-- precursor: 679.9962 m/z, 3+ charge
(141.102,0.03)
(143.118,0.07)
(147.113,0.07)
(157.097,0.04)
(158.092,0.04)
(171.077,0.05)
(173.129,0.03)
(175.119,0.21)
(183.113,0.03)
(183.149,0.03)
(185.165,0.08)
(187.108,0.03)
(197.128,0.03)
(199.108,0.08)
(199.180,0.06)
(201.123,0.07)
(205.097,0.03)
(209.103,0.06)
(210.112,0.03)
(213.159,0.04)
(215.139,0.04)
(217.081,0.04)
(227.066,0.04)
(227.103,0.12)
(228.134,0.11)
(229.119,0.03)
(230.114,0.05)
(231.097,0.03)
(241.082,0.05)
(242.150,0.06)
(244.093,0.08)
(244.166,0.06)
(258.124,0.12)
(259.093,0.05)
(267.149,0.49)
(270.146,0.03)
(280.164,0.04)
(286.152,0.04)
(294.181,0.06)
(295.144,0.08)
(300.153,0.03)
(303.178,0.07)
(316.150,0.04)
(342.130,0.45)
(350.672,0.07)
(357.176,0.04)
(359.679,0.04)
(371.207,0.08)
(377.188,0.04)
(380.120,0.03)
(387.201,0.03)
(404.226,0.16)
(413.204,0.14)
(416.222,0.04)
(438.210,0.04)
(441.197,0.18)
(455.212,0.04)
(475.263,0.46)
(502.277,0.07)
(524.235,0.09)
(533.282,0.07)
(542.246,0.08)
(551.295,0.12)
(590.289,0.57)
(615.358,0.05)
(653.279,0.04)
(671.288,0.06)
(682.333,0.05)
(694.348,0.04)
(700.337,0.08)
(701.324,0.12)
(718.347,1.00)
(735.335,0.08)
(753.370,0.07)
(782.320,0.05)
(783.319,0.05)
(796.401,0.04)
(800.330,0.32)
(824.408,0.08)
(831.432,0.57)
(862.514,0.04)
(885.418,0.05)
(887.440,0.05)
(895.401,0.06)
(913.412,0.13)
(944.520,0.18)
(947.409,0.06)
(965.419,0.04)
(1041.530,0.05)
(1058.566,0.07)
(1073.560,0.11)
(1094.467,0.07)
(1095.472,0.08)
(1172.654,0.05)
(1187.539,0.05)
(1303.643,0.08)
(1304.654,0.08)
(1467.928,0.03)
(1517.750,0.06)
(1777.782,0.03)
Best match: FFPEDVTEELIQDATQR (prob. 99%)
Modifications: none
Calculated mass: 2036.9691 Da
Error: -1.1 ppm
Matched intensity: 66%
Cleavages seen: 12 of 16
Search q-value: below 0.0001
Protein match: Moesin (msna, A0A8P4G188)
Residues: 88-104
Order not fixed by the main ion series: P3-E4, D5-V6, T7-E8
Peak assignments:
  158.092 y(1)-17
  173.129 VT-28 internal
  175.119 y(1)
  183.113 VT-18 internal
  199.108 PE-28 internal
  201.123 VT internal
  227.103 PE internal
  230.114 TQ internal
  231.097 TE internal
  241.082 EE-18 internal
  242.150 IQ internal
  244.093 QD internal
  259.093 EE internal
  267.149 a(2)
  286.152 y(2)-17
  295.144 b(2)
  303.178 y(2)
  316.150 DVT internal
  342.130 PED internal
  350.672 y(6)-18(2+)
  357.176 IQD internal
  359.679 y(6)(2+)
  387.201 y(3)-17
  404.226 y(3)
  416.222 y(7)(2+)
  441.197 PEDV internal
  475.263 y(4)
  542.246 PEDVT internal
  590.289 y(5)
  671.288 PEDVTE internal
  700.337 y(6)-18
  701.324 y(6)-17
  718.347 y(6)
  735.335 b(6)
  831.432 y(7)
  944.520 y(8)
  947.409 b(8)-18
  965.419 b(8)
  1073.560 y(9)
  1094.467 b(9)
  1095.472 b(9)+i
  1303.643 y(11)
  1304.654 y(11)+i
  1517.750 y(13)

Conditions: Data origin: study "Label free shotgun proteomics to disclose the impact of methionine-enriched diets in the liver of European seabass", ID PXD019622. The sample was obtained from Dicentrarchus labrax. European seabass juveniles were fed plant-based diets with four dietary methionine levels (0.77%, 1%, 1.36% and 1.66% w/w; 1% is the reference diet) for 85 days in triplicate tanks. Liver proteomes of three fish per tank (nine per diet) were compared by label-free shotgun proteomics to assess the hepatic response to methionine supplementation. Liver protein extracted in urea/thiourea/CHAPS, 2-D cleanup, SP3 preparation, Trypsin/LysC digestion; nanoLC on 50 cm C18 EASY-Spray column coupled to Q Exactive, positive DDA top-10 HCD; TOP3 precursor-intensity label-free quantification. Conditions of this sample: material: liver; time: 85 days of feeding. Proteolysis was carried out with trypsin. MS/MS acquired on Q Exactive.